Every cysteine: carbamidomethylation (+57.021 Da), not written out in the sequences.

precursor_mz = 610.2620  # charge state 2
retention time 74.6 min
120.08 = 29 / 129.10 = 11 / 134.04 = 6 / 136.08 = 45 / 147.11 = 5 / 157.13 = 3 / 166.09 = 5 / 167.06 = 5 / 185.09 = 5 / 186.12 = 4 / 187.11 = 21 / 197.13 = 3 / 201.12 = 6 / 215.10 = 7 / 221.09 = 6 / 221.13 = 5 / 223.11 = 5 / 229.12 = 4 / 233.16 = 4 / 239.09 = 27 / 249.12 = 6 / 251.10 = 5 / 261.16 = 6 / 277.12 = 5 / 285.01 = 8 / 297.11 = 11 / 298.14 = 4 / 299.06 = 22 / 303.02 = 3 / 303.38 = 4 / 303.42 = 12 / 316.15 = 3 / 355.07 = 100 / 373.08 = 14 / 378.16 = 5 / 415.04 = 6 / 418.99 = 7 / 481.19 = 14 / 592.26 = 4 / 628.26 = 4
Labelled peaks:
  134.04 y1
  297.11 y2
  481.19 y4
  628.26 y5
  215.10 b2
  316.15 b3
  592.26 b5
  298.14 b3-18
  187.11 a2
  378.16 int. TFE
  120.08 F immonium
  136.08 Y immonium
Peptide candidates: {"DVTFEFPSYD": "near certain"}
Mods: none
Monoisotopic mass: 1218.5081 Da
Explained intensity: 34%
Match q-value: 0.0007
From protein: 40S ribosomal protein S7 (Rps7, A0A2B4SEW1)
Residues: 197-206

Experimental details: The sample was prepared from Stylophora pistillata. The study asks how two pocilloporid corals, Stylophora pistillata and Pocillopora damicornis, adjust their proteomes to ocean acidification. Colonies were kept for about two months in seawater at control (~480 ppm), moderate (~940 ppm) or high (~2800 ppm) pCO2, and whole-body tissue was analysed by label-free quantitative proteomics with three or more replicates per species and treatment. Conditions of this sample: material: whole body tissue; treatment: seawater pCO2 ~480 ppm (control); time: 62 days; medium: seawater at 28 C; method: Q Exactive HF, label-free. Proteolysis was carried out with trypsin. Frag. method: HCD.